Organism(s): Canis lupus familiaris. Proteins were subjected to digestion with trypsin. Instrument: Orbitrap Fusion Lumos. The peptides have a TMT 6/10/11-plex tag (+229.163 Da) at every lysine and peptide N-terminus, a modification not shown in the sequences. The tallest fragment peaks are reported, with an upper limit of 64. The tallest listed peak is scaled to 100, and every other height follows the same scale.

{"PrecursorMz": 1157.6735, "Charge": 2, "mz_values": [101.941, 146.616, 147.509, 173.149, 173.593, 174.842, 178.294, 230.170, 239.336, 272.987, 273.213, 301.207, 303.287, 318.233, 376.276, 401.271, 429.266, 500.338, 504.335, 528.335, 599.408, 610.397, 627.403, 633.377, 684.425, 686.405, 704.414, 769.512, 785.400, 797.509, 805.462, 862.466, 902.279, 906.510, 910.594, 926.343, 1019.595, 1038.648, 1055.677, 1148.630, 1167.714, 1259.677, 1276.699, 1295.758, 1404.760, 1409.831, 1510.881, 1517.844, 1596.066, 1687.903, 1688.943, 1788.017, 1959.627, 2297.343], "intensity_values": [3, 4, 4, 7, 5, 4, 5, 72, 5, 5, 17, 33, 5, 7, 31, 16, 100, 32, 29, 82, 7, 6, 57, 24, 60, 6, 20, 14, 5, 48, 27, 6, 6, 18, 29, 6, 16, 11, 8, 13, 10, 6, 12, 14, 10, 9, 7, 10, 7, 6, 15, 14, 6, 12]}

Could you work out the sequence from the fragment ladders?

Precursor m/z 1157.6735, charge 2+, neutral mass 2313.332 Da.

y series, read from the C-terminus, beginning at water plus a proton (19.018):
y1 376.276: +357.258 = K(+229.16)
y2 504.335: +128.059 = Q
y3 633.377: +129.042 = E
y4 704.414: +71.037 = A
y5 805.462: +101.048 = T
y6 906.510: +101.048 = T
y7 1019.595: +113.085 = L/I
y8 1148.630: +129.035 = E
y9 1276.699: +128.069 = Q
y10 1404.760: +128.061 = Q
y11 1517.844: +113.084 = L/I
Whole peptide (MH+) minus the last y ion: 796.50 = a gap of unknown composition

In the b series, reading runs from the N-terminus and begins at a proton (1.007):
b1 301.207: +300.200 = A with the terminal +229.16
b2 429.266: +128.059 = Q
b3 528.335: +99.069 = V
b4 627.403: +99.068 = V
b5 684.425: +57.022 = G
b6 797.509: +113.084 = L/I
b7 910.594: +113.085 = L/I
b8 1038.648: +128.054 = Q
b10 1295.758: +257.110 = tentatively A + W, or E + Q, order unknown

Peptide match AQVVGLLQQELTTAEQK; calc. mass 2313.331 Da. The steps do not tell L from I, so the letters chosen there are not shown by the ladders.

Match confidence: 0.99
Annotation:
mz,ion
230.170,cleaved tag
273.213,a1
301.207,b1
376.276,y1
401.271,a2
429.266,b2
500.338,a3
504.335,y2
528.335,b3
599.408,a4
627.403,b4
633.377,y3
684.425,b5
686.405,y4-H2O
704.414,y4
769.512,a6
797.509,b6
805.462,y5
906.510,y6
910.594,b7
1019.595,y7
1038.648,b8
1148.630,y8
1259.677,y9-NH3
1276.699,y9
1295.758,b10
1404.760,y10
1517.844,y11